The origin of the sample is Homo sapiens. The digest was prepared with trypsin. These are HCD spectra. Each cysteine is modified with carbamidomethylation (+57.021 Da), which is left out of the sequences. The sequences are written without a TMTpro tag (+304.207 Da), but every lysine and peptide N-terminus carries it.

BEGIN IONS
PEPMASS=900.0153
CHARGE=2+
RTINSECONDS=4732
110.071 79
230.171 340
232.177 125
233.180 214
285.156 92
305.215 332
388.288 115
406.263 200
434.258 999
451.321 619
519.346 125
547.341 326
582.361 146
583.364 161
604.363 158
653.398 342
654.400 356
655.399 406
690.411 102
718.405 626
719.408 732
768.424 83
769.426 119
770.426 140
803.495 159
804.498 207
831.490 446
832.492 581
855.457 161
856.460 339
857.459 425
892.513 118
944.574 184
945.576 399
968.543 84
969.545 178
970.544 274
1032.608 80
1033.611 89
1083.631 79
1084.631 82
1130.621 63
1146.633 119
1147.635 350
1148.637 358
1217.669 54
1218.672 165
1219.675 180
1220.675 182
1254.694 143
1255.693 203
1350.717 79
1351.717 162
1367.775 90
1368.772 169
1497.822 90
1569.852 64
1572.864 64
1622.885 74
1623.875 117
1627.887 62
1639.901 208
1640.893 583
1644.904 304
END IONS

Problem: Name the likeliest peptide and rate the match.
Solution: EIGNIISDAMK (99%)

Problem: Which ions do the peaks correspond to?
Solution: int IGN = 285.156; tag ion = 305.215; a1 = 406.263; b1 = 434.258; y1 = 451.321; a2 = 519.346; b2 = 547.341; y2 = 582.361; b3 = 604.363; y3 = 653.398; a4 = 690.411; b4 = 718.405; y4 = 768.424; a5 = 803.495; b5 = 831.490; y5 = 855.457; b6 = 944.574; y6 = 968.543; b8 = 1146.633; b9 = 1217.669

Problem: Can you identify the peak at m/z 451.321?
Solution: The peak at m/z 451.321 is the ion y1, which here means the last residue (K), charge 1+.

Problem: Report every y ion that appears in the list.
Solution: y1, y2, y3, y4, y5 and y6.

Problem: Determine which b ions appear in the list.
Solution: b1, b2, b3, b4, b5, b6, b8 and b9.